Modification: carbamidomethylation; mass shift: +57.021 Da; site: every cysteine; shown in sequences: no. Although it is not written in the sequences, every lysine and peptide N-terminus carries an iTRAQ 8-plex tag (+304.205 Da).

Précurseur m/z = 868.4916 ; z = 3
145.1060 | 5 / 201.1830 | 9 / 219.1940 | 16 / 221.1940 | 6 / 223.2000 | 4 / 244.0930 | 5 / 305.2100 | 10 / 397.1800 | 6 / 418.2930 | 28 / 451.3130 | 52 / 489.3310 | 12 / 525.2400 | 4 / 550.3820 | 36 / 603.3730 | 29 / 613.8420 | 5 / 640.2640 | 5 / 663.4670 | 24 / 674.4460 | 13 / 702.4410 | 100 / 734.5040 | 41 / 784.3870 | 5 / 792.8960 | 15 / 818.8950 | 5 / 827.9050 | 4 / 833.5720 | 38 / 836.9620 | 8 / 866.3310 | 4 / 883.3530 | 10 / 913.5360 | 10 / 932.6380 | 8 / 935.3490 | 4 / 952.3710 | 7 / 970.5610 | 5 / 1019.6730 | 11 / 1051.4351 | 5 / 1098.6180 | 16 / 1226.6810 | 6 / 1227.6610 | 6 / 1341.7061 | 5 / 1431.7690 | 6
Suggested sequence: IANVPNGQQDNESVVALVK
How sure: very strong
PTMs: only the fixed ones | Monoisotopic mass: 2602.4540 Da | Precursor mass error: -0.4 ppm | Share of listed intensity explained: 80% | Backbone bonds with an ion: 16 of 18 | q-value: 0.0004 | Source protein: Phosphoribosylformylglycinamidine cyclo-ligase (PHATRDRAFT_47067, B7G2B9) | Residues: 304-322 | Protein's organism: Phaeodactylum tricornutum | Measured neutral mass: 2602.453 Da
Peak identities:
451.3130  y1
550.3820  y2
663.4670  y3
734.5040  y4
833.5720  y5
932.6380  y6
1019.6730  y7
418.2930  b1
489.3310  b2
603.3730  b3
702.4410  b4
913.5360  b6
970.5610  b7
1098.6180  b8
1226.6810  b9
1341.7061  b10
836.9620  y13-18^2
674.4460  a4
244.0930  QD internal
397.1800  PNGQ internal
525.2400  PNGQQ internal
640.2640  PNGQQD internal
305.2100  intact tag

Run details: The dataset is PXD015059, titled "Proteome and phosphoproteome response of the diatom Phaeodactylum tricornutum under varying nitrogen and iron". The sample analysed here came from Phaeodactylum tricornutum. The sample: material: cells. Protease: trypsin. Instrument used: LTQ Orbitrap Velos.